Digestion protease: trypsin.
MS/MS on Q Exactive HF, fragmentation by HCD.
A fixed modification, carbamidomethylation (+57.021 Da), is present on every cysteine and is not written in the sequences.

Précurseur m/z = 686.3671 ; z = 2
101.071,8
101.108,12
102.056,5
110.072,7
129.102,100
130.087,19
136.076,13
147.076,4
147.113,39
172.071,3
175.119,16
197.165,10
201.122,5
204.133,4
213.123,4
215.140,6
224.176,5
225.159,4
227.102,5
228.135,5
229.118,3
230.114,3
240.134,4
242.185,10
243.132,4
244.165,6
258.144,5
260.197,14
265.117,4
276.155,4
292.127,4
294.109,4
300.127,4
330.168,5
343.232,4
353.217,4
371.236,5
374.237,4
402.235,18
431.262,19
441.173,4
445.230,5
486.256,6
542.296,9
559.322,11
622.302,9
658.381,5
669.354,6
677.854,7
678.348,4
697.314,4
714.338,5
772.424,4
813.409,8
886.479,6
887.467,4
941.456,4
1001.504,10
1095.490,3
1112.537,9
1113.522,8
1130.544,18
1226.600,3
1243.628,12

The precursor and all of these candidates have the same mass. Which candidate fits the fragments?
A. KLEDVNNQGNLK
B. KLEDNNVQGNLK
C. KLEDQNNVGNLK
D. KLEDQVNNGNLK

B. Compare the matched b and y ions: 15 for A, 18 for B, 13 for C and 13 for D.

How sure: very strong
Marked peaks: immonium Q (101.071), a1 (101.108), immonium E (102.056), y1-H2O (129.102), y1-NH3 (130.087), y1 (147.113), internal GN (172.071), internal LE-CO (215.140), b2-H2O (224.176), b2-NH3 (225.159), internal VQ (228.135), b2 (242.185), internal LE (243.132), y2 (260.197), a3 (343.232), b3-H2O (353.217), b3 (371.236), y3 (374.237), y4 (431.262), b4 (486.256), y5-NH3 (542.296), y5 (559.322), y6 (658.381), p-NH3 2+ (677.854), b6-NH3 (697.314), b6 (714.338), y7 (772.424), b7 (813.409), y8 (886.479), b8 (941.456), y9 (1001.504), b10-NH3 (1095.490), b10 (1112.537), y10-NH3 (1113.522), y10 (1130.544), y11-NH3 (1226.600), y11 (1243.628)